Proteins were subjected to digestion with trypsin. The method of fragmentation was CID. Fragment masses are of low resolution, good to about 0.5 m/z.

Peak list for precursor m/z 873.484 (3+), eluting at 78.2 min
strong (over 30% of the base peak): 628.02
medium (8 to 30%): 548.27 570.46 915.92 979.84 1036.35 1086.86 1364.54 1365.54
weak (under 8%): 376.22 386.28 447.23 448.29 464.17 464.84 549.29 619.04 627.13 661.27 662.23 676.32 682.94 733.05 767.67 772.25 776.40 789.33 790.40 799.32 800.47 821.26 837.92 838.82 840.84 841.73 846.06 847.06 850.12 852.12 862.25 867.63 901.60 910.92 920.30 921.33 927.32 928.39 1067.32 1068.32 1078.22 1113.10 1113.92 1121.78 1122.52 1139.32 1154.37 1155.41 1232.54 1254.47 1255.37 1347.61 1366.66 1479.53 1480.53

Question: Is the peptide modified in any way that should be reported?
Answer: Yes, a TMT 6/10/11-plex tag on the N-terminus and a TMT 6/10/11-plex tag on K19.

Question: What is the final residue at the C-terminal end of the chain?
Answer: K = lysine.

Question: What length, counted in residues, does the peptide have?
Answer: Residues: 19.

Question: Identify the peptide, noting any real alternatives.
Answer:
1. [TMT6plex]-RNVTVQPDDPISFMQLTAK[TMT6plex]: very strong, 99%

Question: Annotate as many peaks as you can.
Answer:
376.22,y1
447.23,y2
448.29,y2 M+1
464.17,b6(2+)
548.27,y3
549.29,y3 M+1
570.46,b8(2+)
628.02,b9(2+)
661.27,y4
662.23,y4 M+1
676.32,b10(2+)
682.94,y10(2+)
733.05,b11(2+)
772.25,y5-NH3
776.40,b12(2+)
789.33,y5
790.40,y5 M+1
799.32,b5
800.47,b5 M+1
915.92,b14(2+)
920.30,y6
921.33,y6 M+1
927.32,b6
928.39,b6 M+1
979.84,b15(2+)
1036.35,b16(2+)
1067.32,y7
1068.32,y7 M+1
1086.86,b17(2+)
1154.37,y8
1254.47,b9
1255.37,b9 M+1
1364.54,y10
1365.54,y10 M+1
1479.53,y11